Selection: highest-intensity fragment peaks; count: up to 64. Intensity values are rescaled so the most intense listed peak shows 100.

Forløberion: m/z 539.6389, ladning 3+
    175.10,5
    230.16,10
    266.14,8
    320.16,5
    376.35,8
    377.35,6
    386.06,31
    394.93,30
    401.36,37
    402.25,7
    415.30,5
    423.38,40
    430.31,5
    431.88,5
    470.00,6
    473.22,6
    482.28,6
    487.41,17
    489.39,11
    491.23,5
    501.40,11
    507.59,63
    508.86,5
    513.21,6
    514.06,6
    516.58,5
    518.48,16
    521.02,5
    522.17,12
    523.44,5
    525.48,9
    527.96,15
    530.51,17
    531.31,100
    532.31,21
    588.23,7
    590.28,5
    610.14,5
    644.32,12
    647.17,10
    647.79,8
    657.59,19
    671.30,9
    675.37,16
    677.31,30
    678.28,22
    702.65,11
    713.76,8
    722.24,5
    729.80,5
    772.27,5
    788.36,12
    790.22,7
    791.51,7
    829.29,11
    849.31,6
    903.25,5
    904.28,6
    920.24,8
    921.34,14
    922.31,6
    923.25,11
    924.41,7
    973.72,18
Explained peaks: 531.31 [y4]; 423.38 [b7^2+]; 394.93 [b6^2+]; 532.31 [y4 13C]; 973.72 [b8]; 487.41 [b8^2+]; 675.37 [b5]; 644.32 [y5]; 788.36 [b6]; 501.40 [b3]; 829.29 [y7]; 266.14 [y4^2+]; 588.23 [b4]; 513.21 [y4-18]; 473.22 [a3]; 772.27 [y6]; 415.30 [y7^2+]; 175.10 [y1]; 430.31 [b2]
Possible peptides: {"[TMT6plex]-TVASSLGQIPMQR": "firm, 99%"}
Elemental formula: C66[13C]4H122N19[15N]O21S | Precursor error: +1.9 ppm | Cleavages seen: 9 of 12 | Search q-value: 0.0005 | Organism: Homo sapiens | Observed mass: 1615.895 Da | Stretches of unproven order: T1-V2, P10-Q12

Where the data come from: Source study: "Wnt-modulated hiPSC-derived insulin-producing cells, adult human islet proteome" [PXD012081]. Organism(s): Homo sapiens. Proteolysis: trypsin. Acquired on Orbitrap Fusion with CID. Fragments were measured at unit resolution, so match them within 0.5 m/z.